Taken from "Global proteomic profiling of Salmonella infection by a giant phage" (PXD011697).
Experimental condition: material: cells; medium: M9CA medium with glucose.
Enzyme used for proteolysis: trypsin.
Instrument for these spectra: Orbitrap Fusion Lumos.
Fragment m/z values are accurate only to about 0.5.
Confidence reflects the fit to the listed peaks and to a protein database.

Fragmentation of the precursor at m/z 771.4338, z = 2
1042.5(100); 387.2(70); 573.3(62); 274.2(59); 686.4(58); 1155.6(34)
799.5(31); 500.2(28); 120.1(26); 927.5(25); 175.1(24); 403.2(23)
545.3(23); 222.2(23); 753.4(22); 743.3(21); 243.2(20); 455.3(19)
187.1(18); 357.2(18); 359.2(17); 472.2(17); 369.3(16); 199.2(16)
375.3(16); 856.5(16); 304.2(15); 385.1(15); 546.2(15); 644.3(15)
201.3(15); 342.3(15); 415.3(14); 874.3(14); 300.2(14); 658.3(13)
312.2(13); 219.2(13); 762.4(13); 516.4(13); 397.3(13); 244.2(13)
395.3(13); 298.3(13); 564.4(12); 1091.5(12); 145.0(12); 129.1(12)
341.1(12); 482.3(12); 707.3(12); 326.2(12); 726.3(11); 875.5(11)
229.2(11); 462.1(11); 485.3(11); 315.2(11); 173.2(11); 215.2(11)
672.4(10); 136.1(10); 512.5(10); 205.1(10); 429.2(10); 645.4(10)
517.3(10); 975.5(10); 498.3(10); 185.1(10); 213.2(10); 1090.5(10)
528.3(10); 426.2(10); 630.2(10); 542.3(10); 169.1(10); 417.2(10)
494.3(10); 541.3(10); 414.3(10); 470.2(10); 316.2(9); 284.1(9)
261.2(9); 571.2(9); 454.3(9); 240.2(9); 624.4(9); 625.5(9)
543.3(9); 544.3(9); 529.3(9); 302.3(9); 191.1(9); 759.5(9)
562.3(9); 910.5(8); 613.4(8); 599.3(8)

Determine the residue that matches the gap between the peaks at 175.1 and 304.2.
It works out to 129.1, which fits glutamate (E) (residue mass 129.0).

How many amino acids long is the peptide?
14 residues in total.

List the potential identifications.
SGELIDQILGLVER
Estimated confidence: very high, 99%

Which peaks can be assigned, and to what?
145.0: b2
175.1: y1
274.2: b3
304.2: y2
359.2: a4
387.2: b4
403.2: y3
472.2: a5
482.3: b5-H2O
498.3: y4-H2O
500.2: b5
516.4: y4
573.3: y5
686.4: y6
726.3: b7-NH3
743.3: b7
762.4: precursor-H2O(2+)
799.5: y7
856.5: b8
927.5: y8
1042.5: y9
1155.6: y10

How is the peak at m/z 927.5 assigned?
m/z 927.5 is identified as y8, representing the last 8 residues (QILGLVER), charge 1+.

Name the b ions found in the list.
b2, b3, b4, b5, b7 and b8.

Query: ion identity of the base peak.
m/z 1042.5 = y9; the last 9 residues (DQILGLVER), charge 1+.

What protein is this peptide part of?
Putative terminase large subunit (SPN3US_0260, G5DF03), residues 562 to 575.